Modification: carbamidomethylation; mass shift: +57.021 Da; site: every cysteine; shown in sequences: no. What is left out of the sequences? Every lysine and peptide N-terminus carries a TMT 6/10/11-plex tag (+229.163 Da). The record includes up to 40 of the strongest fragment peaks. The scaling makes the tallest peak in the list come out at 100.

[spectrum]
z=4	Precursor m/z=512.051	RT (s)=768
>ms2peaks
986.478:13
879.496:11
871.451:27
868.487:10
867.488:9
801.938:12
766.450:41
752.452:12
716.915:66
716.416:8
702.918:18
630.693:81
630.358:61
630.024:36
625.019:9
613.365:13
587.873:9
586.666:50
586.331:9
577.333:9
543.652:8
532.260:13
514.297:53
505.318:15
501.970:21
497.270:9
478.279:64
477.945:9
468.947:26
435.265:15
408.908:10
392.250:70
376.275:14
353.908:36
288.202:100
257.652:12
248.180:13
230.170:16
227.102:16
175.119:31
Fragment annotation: 288.202 (y2); 392.250 (b4(3+)); 716.915 (b6(2+)); 478.279 (b6(3+)); 514.297 (y4); 586.666 (b9(3+)); 766.450 (b7(2+)); 353.908 (b3(3+)); 175.119 (y1); 871.451 (y7); 227.102 (internal-PE); 230.170 (intact tag); 435.265 (b5(3+)); 986.478 (y8); 613.365 (y5); 257.652 (y4(2+)); 879.496 (b9(2+)); 587.873 (b4(2+)); 497.270 (y4-NH3); 543.652 (b8(3+))
Sequence: KKDDEEVPEIR
How sure: 0.99
PTMs: only the fixed ones
Backbone bonds with an ion: 8 of 10

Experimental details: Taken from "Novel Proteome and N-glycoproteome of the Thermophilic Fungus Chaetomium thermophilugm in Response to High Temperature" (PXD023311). organism=Thermochaetoides thermophila. Conditions of this sample: strain: CGMCC 3.17990; material: mycelium; medium: CCM medium; time: 3 days growth; temperature: 30, 50 and 55 °C mixed in one TMT set; fraction: 7. The peptides result from digestion with trypsin. Fragmentation was carried out by HCD, with Q Exactive Plus as the instrument.